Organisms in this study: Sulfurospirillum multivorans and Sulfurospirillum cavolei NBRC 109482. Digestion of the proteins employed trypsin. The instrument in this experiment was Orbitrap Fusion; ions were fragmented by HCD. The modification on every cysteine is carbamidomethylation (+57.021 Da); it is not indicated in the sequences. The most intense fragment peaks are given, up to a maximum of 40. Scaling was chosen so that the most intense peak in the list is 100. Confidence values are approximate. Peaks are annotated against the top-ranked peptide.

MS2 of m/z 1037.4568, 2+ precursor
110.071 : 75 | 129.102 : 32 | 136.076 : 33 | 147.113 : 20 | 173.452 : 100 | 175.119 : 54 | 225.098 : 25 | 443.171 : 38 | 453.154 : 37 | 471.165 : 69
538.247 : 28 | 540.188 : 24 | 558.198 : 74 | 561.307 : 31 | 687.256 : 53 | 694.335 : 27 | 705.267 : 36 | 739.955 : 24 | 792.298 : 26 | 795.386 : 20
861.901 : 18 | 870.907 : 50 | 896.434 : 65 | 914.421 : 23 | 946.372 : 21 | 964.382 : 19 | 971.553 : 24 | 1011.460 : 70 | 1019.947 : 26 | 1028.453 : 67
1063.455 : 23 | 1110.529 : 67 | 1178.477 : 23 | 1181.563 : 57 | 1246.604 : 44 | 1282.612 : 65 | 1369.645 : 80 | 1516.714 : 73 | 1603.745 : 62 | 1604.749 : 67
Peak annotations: y13 at 1369.645; imm H at 110.071; b5 at 558.198; y14 at 1516.714; y9 at 1011.460; b4 at 471.165; p-18^2 at 1028.453; y10 at 1110.529; y15+i at 1604.749; y12 at 1282.612; y8 at 896.434; y15 at 1603.745; y11 at 1181.563; y1 at 175.119; b6-18 at 687.256; y16^2 at 870.907; a4 at 443.171; b4-18 at 453.154; b6 at 705.267; y4 at 538.247; y6 at 694.335; b7 at 792.298; internal SH at 225.098; b5-18 at 540.188; b11 at 1178.477; b10 at 1063.455; y17^2 at 914.421; b9-18 at 946.372; y7 at 795.386; b9 at 964.382; y16-18^2 at 861.901
Peptide candidates:
1. DMSHSFSTAVDTTGVTMMR - 99%
Mods: none
Elemental formula: C84H136N24O31S3
Calculated monoisotopic mass: 2072.8965 Da
Precursor mass error: +1.2 ppm
Share of listed intensity explained: 81%
Backbone bonds with an ion: 14 of 18
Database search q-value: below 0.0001
Protein: Phospholipid ABC transporter, periplasmic substrate-binding protein MlaD (SMUL_0157, A0AA86AJ12)
Residues: 219-237
Protein's organism: Sulfurospirillum multivorans
Observed mass: 2072.899 Da